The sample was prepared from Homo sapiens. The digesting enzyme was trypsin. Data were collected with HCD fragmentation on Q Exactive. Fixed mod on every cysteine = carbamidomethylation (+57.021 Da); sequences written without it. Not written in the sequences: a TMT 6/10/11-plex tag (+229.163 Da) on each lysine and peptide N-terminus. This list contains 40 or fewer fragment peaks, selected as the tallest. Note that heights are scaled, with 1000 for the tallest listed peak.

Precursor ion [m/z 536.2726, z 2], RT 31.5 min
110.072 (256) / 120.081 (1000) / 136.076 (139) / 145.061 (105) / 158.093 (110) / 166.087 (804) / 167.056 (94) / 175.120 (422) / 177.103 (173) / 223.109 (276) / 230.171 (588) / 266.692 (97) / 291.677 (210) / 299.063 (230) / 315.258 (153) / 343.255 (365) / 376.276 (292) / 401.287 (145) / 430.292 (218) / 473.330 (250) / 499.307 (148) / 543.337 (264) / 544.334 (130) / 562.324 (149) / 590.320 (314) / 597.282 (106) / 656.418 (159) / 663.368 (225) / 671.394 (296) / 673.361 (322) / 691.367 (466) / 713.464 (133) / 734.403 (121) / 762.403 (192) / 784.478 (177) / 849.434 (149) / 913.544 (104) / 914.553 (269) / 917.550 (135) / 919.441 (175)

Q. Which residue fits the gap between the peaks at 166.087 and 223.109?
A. The gap amounts to 57.022; the matching residue is glycine (G) at residue mass 57.021.

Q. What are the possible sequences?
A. LSCTASGF 0.99

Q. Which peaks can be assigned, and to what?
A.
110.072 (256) ? / 120.081 (1000) imm. F / 136.076 (139) ? / 145.061 (105) internal SG / 158.093 (110) ? / 166.087 (804) y(1) / 167.056 (94) ? / 175.120 (422) ? / 177.103 (173) ? / 223.109 (276) y(2) / 230.171 (588) intact tag / 266.692 (97) ? / 291.677 (210) ? / 299.063 (230) ? / 315.258 (153) a(1) / 343.255 (365) b(1) / 376.276 (292) ? / 401.287 (145) ? / 430.292 (218) b(2) / 473.330 (250) ? / 499.307 (148) ? / 543.337 (264) ? / 544.334 (130) ? / 562.324 (149) a(3) / 590.320 (314) b(3) / 597.282 (106) ? / 656.418 (159) ? / 663.368 (225) a(4) / 671.394 (296) ? / 673.361 (322) b(4)-H2O / 691.367 (466) b(4) / 713.464 (133) ? / 734.403 (121) ? / 762.403 (192) b(5) / 784.478 (177) ? / 849.434 (149) b(6) / 913.544 (104) ? / 914.553 (269) ? / 917.550 (135) ? / 919.441 (175) ?

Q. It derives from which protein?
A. Immunoglobulin heavy variable 3-49 (IGHV3-49, A0A0A0MS15), residues 39 to 46.